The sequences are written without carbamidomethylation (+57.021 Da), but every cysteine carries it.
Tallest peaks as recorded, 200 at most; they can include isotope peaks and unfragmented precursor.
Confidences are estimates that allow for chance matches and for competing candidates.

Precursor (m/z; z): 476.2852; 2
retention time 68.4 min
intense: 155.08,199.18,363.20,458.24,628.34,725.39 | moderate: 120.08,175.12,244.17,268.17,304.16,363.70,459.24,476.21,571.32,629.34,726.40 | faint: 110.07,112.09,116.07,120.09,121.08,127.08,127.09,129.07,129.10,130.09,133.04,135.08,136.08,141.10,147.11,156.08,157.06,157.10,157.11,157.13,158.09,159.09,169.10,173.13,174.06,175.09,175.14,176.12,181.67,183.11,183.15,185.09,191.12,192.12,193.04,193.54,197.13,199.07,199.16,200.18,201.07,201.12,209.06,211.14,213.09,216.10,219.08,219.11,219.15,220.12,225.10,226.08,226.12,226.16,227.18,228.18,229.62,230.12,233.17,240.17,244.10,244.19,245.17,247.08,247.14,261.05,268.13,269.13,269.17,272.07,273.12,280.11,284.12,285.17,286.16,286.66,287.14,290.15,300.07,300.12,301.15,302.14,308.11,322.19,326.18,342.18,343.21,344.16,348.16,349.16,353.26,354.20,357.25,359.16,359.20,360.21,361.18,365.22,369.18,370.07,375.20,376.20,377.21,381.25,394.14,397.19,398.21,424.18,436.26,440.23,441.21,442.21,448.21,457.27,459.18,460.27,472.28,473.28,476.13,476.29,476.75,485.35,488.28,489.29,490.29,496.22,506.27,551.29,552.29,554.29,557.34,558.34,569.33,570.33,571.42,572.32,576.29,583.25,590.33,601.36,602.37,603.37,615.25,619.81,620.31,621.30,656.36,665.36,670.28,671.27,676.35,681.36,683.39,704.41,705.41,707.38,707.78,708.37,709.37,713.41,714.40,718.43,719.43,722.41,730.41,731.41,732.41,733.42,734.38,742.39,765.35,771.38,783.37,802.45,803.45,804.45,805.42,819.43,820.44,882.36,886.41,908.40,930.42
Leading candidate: LLPGLPADR [99%]
Precursor error: +1.0 ppm; Bond coverage: 7 of 8; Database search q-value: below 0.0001; Protein: Glycogen phosphorylase (glgP, P9WMW1); Protein's organism: Mycobacterium tuberculosis; Order not shown by the fragments: none
Annotated peaks:
| m/z | ion |
|---|---|
| 458.24 | y4 |
| 725.39 | y7 |
| 363.20 | y7++ |
| 628.34 | y6 |
| 155.08 | int. PG |
| 199.18 | a2 |
| 268.17 | int. LPG |
| 726.40 | y7 isotope |
| 175.12 | y1 |
| 363.70 | y7++ isotope |
| 459.24 | y4 isotope |
| 571.32 | y5 |
| 629.34 | y6 isotope |
| 227.18 | b2 |
| 441.21 | y4-NH3 |
| 229.62 | y4++ |
| 127.09 | int. PG-CO |
| 361.18 | y3 |
| 708.37 | y7-NH3 |
| 286.16 | y5++ |
| 551.29 | int. PGLPAD |
| 572.32 | y5 isotope |
| 200.18 | a2 isotope |
| 269.17 | int. LPG isotope |
| 284.12 | int. PAD |
| 156.08 | int. PG isotope |
| 707.38 | y7-H2O |
| 290.15 | y2 |
| 158.09 | y1-NH3 |
| 273.12 | y2-NH3 |
| 183.15 | int. LP-CO |
| 381.25 | b4 |
| 176.12 | y1 isotope |
| 365.22 | int. PGLP |
| 442.21 | y4-NH3 isotope |
| 709.37 | y7-NH3 isotope |
| 440.23 | y4-H2O |
| 286.66 | y5++ isotope |
| 353.26 | a4 |
| 169.10 | int. PA |
| 228.18 | b2 isotope |
| 211.14 | int. LP |
| 344.16 | y3-NH3 |
| 436.26 | int. PGLPA |
| 112.09 | immonium R-NH3 |
| 554.29 | y5-NH3 |
| 354.20 | y7-H2O++ |
| 552.29 | int. PGLPAD isotope |
| 141.10 | int. PA-CO |
| 157.11 | y1-H2O |
Looks chimeric with: NECFLSHKDDSPDLPK (4+), giving y1 147.11, b2 244.10, y2 244.17, y3 357.25, y4 472.28, y5 569.33, y6 656.36, y8 886.41

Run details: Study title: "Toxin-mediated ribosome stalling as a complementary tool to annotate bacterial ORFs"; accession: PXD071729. Species sampled: Mycobacterium tuberculosis H37Rv. enzyme=trypsin. For these measurements the instrument was Orbitrap Eclipse.